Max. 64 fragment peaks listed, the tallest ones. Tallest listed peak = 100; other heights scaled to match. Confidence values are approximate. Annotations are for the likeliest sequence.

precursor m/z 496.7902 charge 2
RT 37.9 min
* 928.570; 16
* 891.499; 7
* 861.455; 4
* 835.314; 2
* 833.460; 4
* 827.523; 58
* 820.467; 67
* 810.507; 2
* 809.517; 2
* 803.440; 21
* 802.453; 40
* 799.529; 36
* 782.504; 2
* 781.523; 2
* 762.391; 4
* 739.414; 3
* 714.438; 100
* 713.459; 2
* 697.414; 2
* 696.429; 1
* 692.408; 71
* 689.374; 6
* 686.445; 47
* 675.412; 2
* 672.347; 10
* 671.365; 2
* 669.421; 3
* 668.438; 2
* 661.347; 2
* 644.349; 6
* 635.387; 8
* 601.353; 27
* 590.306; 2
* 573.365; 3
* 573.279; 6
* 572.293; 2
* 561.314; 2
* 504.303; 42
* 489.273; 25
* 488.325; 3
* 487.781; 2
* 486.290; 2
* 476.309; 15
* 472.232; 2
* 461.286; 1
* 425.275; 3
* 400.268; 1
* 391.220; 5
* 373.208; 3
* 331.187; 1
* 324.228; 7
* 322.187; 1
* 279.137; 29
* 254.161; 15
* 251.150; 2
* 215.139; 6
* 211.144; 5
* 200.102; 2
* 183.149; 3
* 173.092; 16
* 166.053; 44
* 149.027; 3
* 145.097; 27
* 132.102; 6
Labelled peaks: y1 +M[Oxidation] at 166.05, y2 +L at 279.14, y4 +PL at 489.27, y6 +HL at 739.41, b2 +RP at 254.16, b3 +H at 391.22, b4 +L at 504.30, b5 +P at 601.35, b6 +L at 714.44, b7 +L at 827.52, y2-CH4SO at 215.14, y4-CH4SO at 425.28, b3-H2O at 373.21, b4-H2O at 486.29, b6-H2O at 696.43, b6-NH3 at 697.41, b7-H2O at 809.52, a4 at 476.31, a5 at 573.37, a6 at 686.45, a7 at 799.53, p-H2O++ at 487.78, internal-LP-CO at 183.15, internal-LP at 211.14, internal-HL at 251.15, internal-LPL at 324.23, internal-HLPL at 461.29
Rank 1: RPHLPLLM[Oxidation]
Assignment confidence: secure
Calculated monoisotopic mass: 991.5637 Da
Error: +2.2 ppm
Cleavages seen: 6 of 7
Organism: Homo sapiens
Measured neutral mass: 991.566 Da
Residues whose order the peaks leave open: R1-P2

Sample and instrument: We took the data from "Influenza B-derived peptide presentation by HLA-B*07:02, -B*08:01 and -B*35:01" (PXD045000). Derived from Homo sapiens. The sample: strain: C1R.B*07:02; material: B-lymphoblastoid cells; genotype: transfected with HLA-B*07:02; treatment: uninfected; extract: HLA class I peptides immunopurified with W6/32 antibody; fraction: pool 8. No protease was added before measurement. The measurements were made on Q Exactive.